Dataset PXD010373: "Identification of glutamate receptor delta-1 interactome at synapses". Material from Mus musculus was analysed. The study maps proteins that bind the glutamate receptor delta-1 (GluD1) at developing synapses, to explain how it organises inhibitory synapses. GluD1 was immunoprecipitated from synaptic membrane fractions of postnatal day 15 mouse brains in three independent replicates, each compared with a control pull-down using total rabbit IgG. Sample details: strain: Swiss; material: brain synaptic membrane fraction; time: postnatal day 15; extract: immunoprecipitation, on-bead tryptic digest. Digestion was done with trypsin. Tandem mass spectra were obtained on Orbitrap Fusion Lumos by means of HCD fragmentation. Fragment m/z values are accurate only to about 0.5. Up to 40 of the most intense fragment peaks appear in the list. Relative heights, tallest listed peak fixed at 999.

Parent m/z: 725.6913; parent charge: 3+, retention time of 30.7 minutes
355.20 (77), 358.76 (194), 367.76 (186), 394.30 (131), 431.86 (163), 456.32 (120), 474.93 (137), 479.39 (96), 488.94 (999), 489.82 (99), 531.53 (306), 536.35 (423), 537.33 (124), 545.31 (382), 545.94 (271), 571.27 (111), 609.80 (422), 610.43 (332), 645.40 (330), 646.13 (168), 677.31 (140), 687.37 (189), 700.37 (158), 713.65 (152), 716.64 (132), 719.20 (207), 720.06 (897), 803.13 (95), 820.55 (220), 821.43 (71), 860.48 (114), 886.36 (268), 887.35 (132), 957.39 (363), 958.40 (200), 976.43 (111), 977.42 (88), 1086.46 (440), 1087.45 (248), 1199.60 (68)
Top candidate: RIEHPTAGNIEAWEDTHAK (confidence 0.99)
Theoretical neutral mass: 2174.0505 Da
Mass error: +0.7 ppm
Intensity explained: 73%
Cleavages seen: 11 of 18
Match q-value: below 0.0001
Organism: Mus musculus
Peak identities: 355.20 -> y3 +HAK, 456.32 -> y4 +T, 571.27 -> y5 +D, 700.37 -> y6 +E, 886.36 -> y7 +W, 957.39 -> y8 +A, 479.39 -> y8²⁺, 1086.46 -> y9 +E, 1199.60 -> y10 +I, 820.55 -> y15²⁺, 536.35 -> b4, 367.76 -> b6²⁺ +PT, 431.86 -> b8²⁺ +AG, 976.43 -> b9 +N, 488.94 -> b9²⁺, 545.31 -> b10²⁺ +I, 609.80 -> b11²⁺ +E, 645.40 -> b12²⁺ +A, 803.13 -> b14²⁺ +WE, 860.48 -> b15²⁺ +D, 720.06 -> precursor-H2O³⁺, 537.33 -> b4 iso1, 887.35 -> y7 iso1, 958.40 -> y8 iso1, 977.42 -> b9 iso1, 1087.45 -> y9 iso1